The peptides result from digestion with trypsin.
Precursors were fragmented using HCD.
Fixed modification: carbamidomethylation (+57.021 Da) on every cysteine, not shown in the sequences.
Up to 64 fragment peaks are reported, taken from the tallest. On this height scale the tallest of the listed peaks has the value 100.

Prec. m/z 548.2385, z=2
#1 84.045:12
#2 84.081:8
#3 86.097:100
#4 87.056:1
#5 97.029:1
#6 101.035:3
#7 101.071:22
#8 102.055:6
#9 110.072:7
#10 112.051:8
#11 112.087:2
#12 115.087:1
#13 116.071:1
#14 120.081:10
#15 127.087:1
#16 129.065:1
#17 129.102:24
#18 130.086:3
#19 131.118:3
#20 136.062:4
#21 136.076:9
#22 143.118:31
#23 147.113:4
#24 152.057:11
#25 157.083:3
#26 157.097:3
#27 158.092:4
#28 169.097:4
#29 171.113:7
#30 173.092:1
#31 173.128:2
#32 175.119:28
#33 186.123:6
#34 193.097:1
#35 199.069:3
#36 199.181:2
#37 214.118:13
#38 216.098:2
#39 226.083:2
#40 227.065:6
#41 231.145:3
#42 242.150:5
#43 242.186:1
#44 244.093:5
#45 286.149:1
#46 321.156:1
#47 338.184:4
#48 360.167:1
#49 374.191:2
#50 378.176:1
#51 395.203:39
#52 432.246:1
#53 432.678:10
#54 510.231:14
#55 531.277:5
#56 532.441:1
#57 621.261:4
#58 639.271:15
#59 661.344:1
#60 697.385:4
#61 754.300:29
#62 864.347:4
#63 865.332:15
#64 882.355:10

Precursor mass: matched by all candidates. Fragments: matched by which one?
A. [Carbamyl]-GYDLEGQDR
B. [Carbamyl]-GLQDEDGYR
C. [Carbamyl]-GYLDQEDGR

Option B. The number of matched b and y ions is 3 for A, 9 for B and 3 for C.

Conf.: very high
Peak identities:
immonium E-18	84.045
immonium L/I	86.097
b1	101.035
immonium Q	101.071
immonium E	102.055
immonium R-17	112.087
immonium Y	136.076
y1-17	158.092
y1	175.119
a2	186.123
b2	214.118
internal QD-28	216.098
internal LQ	242.150
internal QD	244.093
y2-17	321.156
y2	338.184
y3-17	378.176
y3	395.203
y7-18^2	432.678
y4	510.231
y5-18	621.261
y5	639.271
y6	754.300
y7-18	864.347
y7-17	865.332
y7	882.355